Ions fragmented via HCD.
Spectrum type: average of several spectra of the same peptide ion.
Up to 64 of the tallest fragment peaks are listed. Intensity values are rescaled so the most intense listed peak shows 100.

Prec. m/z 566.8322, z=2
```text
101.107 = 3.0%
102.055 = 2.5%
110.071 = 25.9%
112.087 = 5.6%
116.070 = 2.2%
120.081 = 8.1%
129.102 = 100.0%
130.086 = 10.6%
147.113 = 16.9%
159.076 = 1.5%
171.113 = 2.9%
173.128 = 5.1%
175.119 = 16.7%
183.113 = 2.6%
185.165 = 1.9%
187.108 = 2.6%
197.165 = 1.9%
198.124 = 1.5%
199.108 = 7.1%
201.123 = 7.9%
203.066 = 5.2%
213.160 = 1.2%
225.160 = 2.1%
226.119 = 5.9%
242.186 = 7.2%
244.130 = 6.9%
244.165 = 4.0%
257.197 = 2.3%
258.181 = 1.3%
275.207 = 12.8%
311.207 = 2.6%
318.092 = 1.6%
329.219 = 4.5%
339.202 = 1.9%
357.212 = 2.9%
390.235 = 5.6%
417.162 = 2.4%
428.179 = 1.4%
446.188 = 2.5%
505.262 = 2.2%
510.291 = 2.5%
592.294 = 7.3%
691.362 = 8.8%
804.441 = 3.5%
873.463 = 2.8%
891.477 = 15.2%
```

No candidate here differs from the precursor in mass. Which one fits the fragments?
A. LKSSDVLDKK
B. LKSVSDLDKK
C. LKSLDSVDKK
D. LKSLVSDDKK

D, namely LKSLVSDDKK. For the b and y ions, the match counts are 8 for A, 8 for B, 9 for C and 11 for D.

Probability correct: 99%
Peak assignments: 129.102 = y1-H2O, 147.113 = y1, 891.477 = y8, 275.207 = y2, 130.086 = y1-NH3, 691.362 = y6, 592.294 = y5, 242.186 = b2, 390.235 = y3, 329.219 = b3, 804.441 = y7, 101.107 = K immonium, 873.463 = y8-H2O, 311.207 = b3-H2O, 446.188 = int(SDDK), 510.291 = y9++, 417.162 = int(VSDD), 257.197 = y2-H2O, 505.262 = y4, 225.160 = b2-NH3, 318.092 = int(SDD), 258.181 = y2-NH3